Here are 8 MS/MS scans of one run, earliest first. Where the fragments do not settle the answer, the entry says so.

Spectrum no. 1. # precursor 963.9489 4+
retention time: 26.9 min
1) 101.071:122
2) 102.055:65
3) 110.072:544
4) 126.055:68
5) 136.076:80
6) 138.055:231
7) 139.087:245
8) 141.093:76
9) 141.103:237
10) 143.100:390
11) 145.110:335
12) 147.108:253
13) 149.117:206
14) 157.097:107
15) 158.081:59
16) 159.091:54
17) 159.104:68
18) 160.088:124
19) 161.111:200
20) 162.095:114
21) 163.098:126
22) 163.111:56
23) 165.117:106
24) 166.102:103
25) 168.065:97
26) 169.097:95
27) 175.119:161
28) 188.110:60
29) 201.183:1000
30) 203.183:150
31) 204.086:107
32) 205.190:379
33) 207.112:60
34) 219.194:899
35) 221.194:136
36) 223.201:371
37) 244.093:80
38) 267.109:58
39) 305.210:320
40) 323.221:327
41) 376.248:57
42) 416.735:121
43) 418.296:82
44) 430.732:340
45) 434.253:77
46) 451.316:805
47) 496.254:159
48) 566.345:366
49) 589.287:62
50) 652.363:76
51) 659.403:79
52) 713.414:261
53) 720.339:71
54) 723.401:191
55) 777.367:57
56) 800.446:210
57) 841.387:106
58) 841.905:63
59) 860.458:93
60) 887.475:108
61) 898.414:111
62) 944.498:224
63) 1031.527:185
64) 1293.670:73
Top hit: [iTRAQ8plex]-M[Oxidation]TVAHMWFDNQIHEADTTEDQSGSSFDK[iTRAQ8plex] picked at isotope +1
Conf.: probable, 95%
Formula: C151[13C]14H247N43[15N]2O57S2
Observed mass: 3851.766 Da (M+1 peak)
Order taken from the database: M1-V3, F8-D9, I12-Q21
Assignments: immonium Q 101.071, immonium E 102.055, immonium H 110.072, immonium W 159.091, cleaved tag 305.210, b5 2+ 430.732, y1 451.316, b6 2+ 496.254, y2 566.345, b7 2+ 589.287, b3 652.363, b4-CH4SO 659.403, y3 713.414, b9 2+ 720.339, b4 723.401, b10 2+ 777.367, y4 800.446, b11 2+ 841.387, b5 860.458, y5 887.475, y6 944.498, y7 1031.527

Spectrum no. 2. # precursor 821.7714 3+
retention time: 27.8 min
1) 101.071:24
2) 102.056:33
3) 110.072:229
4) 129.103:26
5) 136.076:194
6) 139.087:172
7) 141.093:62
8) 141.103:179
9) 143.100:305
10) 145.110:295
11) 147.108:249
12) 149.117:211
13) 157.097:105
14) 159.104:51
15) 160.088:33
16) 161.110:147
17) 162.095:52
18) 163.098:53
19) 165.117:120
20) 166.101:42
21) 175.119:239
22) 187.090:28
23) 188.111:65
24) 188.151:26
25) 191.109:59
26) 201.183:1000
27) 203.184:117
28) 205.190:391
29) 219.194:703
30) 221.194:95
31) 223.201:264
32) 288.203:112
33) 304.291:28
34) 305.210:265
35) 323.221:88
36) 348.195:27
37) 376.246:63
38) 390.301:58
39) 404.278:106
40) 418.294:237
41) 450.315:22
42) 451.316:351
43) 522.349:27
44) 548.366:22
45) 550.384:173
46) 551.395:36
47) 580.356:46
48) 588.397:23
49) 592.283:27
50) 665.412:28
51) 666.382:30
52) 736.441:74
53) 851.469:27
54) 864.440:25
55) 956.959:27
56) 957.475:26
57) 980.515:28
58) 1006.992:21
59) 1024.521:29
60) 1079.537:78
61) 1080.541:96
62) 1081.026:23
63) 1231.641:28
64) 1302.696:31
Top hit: [iTRAQ8plex]-IGLMRDDTIYEDADVK[iTRAQ8plex] picked at isotope +1
Conf.: confident, 99%
Formula: C93[13C]14H176N26[15N]2O35S
Taxon: Acanthochromis polyacanthus
Observed mass: 2462.292 Da (M+1 peak)
Order taken from the database: G2-L3, M4-Y10
Assignments: immonium E 102.056, immonium Y 136.076, cleaved tag 305.210, a1 390.301, b1 418.294, y1 451.316, y2 550.384, b3 588.397, y3 665.412, y4 736.441, y5 851.469, b14 2+ 956.959, y6 980.515, b9-NH3 1302.696

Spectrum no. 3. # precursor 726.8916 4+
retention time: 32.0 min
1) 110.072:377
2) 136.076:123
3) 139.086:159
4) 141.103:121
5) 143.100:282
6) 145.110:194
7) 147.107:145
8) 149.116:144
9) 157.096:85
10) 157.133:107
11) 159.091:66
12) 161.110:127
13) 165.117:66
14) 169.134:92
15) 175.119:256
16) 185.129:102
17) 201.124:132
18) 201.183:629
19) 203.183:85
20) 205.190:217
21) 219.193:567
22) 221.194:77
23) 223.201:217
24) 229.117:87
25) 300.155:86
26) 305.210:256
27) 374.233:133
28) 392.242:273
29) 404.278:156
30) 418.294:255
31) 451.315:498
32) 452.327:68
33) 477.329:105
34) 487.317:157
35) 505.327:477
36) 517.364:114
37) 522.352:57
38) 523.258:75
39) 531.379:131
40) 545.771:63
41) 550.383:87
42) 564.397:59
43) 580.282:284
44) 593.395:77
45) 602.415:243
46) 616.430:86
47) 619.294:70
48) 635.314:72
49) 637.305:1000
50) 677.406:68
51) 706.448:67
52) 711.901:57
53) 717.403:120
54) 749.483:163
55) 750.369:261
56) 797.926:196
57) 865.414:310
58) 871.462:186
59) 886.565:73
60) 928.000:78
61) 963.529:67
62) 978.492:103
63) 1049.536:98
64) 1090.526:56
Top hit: [iTRAQ8plex]-SIPDGSEK[iTRAQ8plex]GDFIALDLGGSNFR picked at isotope +1
Conf.: confident, 99%
Formula: C114[13C]14H203N33[15N]2O41
Observed mass: 2903.537 Da (M+1 peak)
Order taken from the database: P3-D4, G5-K8, G9-D10, D15-L16, S19-F21
Assignments: y1 175.119, internal ALD 300.155, cleaved tag 305.210, b1 392.242, a2 477.329, b2-H2O 487.317, b2 505.327, y4 523.258, y5 580.282, y6-H2O 619.294, y6 637.305, b8 2+ 711.901, b4 717.403, b10 2+ 797.926, y8 865.414, b11 2+ 871.462, b12 2+ 928.000, b13 2+ 963.529, y9 978.492, y10 1049.536

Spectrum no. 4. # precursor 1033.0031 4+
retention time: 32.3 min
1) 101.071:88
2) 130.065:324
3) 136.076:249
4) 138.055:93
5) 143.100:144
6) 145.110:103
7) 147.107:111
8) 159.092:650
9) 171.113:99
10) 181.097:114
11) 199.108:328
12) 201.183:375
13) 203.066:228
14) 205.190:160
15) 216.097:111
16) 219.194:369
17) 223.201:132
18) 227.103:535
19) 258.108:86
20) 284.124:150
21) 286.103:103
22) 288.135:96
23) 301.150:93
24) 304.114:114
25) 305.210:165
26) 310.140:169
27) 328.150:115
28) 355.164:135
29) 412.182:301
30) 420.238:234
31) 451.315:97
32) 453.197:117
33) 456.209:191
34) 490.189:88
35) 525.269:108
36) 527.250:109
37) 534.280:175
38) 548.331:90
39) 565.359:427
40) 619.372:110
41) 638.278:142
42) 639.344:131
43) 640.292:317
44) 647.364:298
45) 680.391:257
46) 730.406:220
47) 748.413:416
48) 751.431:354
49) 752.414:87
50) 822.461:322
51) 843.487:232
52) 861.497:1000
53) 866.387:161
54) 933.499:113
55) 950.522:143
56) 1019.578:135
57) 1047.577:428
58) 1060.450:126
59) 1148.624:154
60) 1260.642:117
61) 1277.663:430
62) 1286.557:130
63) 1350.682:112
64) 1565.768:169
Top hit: [iTRAQ8plex]-DNLTLWTSDSQPEPEGQLDYAGEPTEQAADK[iTRAQ8plex]N picked at isotope +1
Conf.: probable, 90%
Formula: C163[13C]14H271N45[15N]2O66
Observed mass: 4127.983 Da (M+1 peak)
Order taken from the database: S8-D9, S10-Q11, P12-E23, P24-E26, K31-N32
Assignments: immonium Q 101.071, immonium Y 136.076, immonium W 159.092, internal PT-CO 171.113, internal PT-H2O 181.097, internal PT 199.108, internal SD 203.066, internal SQ 216.097, internal PE 227.103, internal EQ 258.108, internal PEG 284.124, internal TSD-H2O 286.103, internal WT 288.135, internal TSD 304.114, cleaved tag 305.210, internal EPT-H2O 310.140, internal EPT 328.150, internal QPE 355.164, internal PEGQ 412.182, b1 420.238, internal PEPE 453.197, internal PTEQ 456.209, internal WTSD 490.189, internal PEGQL 525.269, b2 534.280, y2-NH3 548.331, y2 565.359, a3 619.372, internal PEPEGQ 638.278, internal PEGQLD 640.292, b3 647.364, y3 680.391, b4-H2O 730.406, b4 748.413, y4 751.431, y5 822.461, b5-H2O 843.487, b5 861.497, y6-NH3 933.499, y6 950.522, a6 1019.578, b6 1047.577, b7 1148.624, y9-NH3 1260.642, y9 1277.663, b9 1350.682, b11 1565.768

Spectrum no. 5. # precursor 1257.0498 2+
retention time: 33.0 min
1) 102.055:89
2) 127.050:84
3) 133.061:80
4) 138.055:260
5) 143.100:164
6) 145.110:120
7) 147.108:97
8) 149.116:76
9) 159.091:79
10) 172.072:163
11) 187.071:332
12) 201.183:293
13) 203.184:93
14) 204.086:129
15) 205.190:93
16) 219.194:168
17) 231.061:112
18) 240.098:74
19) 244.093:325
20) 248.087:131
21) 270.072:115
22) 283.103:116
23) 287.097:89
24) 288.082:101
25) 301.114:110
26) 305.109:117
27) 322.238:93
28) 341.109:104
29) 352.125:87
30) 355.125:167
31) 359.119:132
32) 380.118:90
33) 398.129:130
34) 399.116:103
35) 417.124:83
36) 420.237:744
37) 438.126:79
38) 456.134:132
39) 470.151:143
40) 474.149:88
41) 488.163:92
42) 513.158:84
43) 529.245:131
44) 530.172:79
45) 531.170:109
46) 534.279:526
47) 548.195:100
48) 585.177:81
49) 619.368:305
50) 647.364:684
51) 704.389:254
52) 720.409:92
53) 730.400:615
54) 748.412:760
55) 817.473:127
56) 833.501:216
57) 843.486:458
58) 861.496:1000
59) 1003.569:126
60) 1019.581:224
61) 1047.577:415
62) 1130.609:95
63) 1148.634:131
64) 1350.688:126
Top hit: [iTRAQ8plex]-DNLTLWTSDQQDDEGGEGN[Deamidated]N
Conf.: confident, 98%
Formula: C95[13C]7H153N28[15N]O45
Observed mass: 2512.085 Da
Order taken from the database: S8-D9, Q10-E14, G15-E17
Assignments: immonium E 102.055, y1 133.061, immonium W 159.091, internal EG 187.071, y2-NH3 231.061, internal DQ 244.093, y2 248.087, y3-H2O 287.097, y3-NH3 288.082, internal GGEG 301.114, y3 305.109, internal QDD 359.119, y4-NH3 417.124, b1 420.237, y5-NH3 474.149, internal QDDE 488.163, y6-NH3 531.170, b2 534.279, y6 548.195, a3 619.368, b3 647.364, b4-H2O 730.400, b4 748.412, a5 833.501, b5-H2O 843.486, b5 861.496, a6 1019.581, b6 1047.577, b7-H2O 1130.609, b7 1148.634, b9 1350.688

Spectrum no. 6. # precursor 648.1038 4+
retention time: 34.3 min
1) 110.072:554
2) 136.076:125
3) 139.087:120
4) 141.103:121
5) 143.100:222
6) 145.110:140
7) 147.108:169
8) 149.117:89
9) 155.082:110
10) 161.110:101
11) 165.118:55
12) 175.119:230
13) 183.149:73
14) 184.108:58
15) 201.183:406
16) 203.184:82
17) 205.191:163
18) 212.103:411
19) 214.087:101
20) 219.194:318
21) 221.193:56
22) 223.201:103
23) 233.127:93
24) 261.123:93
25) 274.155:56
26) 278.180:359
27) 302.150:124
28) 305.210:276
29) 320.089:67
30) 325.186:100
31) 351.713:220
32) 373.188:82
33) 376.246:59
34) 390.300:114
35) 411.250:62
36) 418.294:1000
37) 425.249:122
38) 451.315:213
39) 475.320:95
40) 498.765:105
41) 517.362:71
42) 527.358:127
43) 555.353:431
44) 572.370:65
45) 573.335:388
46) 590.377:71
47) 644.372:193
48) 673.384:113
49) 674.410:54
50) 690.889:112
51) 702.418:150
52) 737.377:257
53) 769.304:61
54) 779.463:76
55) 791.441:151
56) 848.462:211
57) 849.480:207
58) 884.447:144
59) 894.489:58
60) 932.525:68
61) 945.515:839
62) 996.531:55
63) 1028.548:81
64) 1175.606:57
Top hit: [iTRAQ8plex]-LGM[Oxidation]DFPNLPYLIDGDRK[iTRAQ8plex] picked at isotope +1
Conf.: likely, 80%
Alternatives: [iTRAQ8plex]-LGM[Oxidation]DFPN[Deamidated]LPYLIDGDRK[iTRAQ8plex] (unlikely, 15%)
The 1 Da shift has two readings: isotope or deamidation.
Taxon: Acanthochromis polyacanthus
Observed mass: 2588.386 Da (M+1 peak)
Assignments for the first candidate: immonium Y 136.076, cleaved tag 305.210, a1 390.300, b1 418.294, y1 451.315, b2 475.320, y9 2+ 690.889, b4 737.377, y4 779.463, b5 884.447, y5 894.489

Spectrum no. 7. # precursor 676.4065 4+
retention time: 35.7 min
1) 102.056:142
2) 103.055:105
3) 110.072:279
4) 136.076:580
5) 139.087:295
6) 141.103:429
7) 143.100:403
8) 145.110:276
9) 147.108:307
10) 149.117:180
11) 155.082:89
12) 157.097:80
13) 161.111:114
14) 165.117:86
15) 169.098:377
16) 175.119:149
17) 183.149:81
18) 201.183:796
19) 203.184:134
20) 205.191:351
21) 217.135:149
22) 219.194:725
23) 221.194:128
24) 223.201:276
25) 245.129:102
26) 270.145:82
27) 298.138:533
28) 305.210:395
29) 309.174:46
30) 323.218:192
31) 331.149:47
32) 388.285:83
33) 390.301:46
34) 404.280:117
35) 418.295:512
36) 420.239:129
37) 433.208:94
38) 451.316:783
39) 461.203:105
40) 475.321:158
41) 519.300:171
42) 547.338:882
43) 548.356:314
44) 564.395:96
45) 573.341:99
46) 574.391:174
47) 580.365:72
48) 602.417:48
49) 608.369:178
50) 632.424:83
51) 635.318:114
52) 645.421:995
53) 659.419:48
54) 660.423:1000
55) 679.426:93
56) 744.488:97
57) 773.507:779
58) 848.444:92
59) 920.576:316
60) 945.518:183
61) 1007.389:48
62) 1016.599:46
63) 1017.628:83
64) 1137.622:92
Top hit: [iTRAQ8plex]-IEIIFPAEYPFK[iTRAQ8plex]PPK[iTRAQ8plex] picked at isotope +1
Conf.: confident, 99%
Formula: C111[13C]21H205N26[15N]3O30
Taxon: Acanthochromis polyacanthus
Observed mass: 2701.597 Da (M+1 peak)
Order taken from the database: A7-K12
Assignments: immonium E 102.056, immonium Y 136.076, internal PAE 298.138, cleaved tag 305.210, y3 2+ 323.218, a1 390.301, b1 418.295, y1 451.316, internal PAEY 461.203, b2 547.338, a3 632.424, y3 645.421, b3 660.423, b4 773.507, b5 920.576, b6 1017.628

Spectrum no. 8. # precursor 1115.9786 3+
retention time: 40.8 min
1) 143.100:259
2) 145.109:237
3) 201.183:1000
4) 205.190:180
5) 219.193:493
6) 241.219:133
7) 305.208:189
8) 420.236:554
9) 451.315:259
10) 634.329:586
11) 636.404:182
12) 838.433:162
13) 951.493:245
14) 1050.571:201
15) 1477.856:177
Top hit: [iTRAQ8plex]-DVDGFLVGGASLK[iTRAQ8plex]PEFIEIINAK[iTRAQ8plex] picked at isotope +1
Conf.: probable, 90%
Formula: C133[13C]21H250N35[15N]3O43
Taxon: Acanthochromis polyacanthus
Observed mass: 3344.914 Da (M+1 peak)
Order taken from the database: V2-D3, G4-F5, G8-K13, P14-I20, N21-A22
Assignments: cleaved tag 305.208, b1 420.236, y1 451.315, b3 634.329, y3 636.404, b5 838.433, b6 951.493, b7 1050.571, y10 1477.856

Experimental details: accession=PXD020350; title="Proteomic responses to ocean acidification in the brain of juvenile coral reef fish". Origin (species): Acanthochromis polyacanthus. The sample: material: whole brain; time: juvenile, 5 weeks old; extract: protein, tryptic peptides, SCX fractionated; mixed channels: control and elevated CO2 (short-term, long-term, inter-generational) for sensitive and tolerant parental phenotypes. The digesting enzyme was trypsin. Instrument | Q Exactive HF.